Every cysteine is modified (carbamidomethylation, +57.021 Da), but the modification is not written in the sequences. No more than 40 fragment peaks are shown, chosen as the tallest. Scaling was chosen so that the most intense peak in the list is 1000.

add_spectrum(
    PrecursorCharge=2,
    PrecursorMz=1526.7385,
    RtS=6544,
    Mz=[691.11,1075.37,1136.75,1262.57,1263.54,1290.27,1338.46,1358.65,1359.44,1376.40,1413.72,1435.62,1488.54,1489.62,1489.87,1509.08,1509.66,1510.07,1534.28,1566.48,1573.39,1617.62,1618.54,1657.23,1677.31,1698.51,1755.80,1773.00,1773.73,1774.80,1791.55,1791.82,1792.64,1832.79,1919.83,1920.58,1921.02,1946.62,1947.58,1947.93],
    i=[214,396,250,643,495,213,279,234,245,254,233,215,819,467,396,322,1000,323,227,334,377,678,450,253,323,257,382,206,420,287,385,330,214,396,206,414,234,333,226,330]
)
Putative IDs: {"GAVFADAGTLFGNDVELLGADQAEGTSASLR": "weak, 60%", "GIYKGVEDEDRMVAFLPHCTFNLNAR": "very weak, 5%"}
More than one peptide fits the precursor and some of the fragments.
Neutral mass: 3051.462 Da
Ions assigned for the leading candidate: 691.11 y7+, 1075.37 y21++, 1262.57 y13+, 1263.54 y13+ isotope, 1358.65 y14-NH3+, 1435.62 b15+, 1488.54 y15+, 1489.62 y15+ isotope, 1617.62 y16+, 1618.54 y16+ isotope

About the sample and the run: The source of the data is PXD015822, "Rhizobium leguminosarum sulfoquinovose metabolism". The sample is from Rhizobium cf. leguminosarum. Conditions of this sample: material: whole cell lysate; treatment: sulfoquinovose. The sample was digested using trypsin. Fragmentation by CID; spectra measured on LTQ Orbitrap Elite. Fragments were measured at unit resolution, so match them within 0.5 m/z.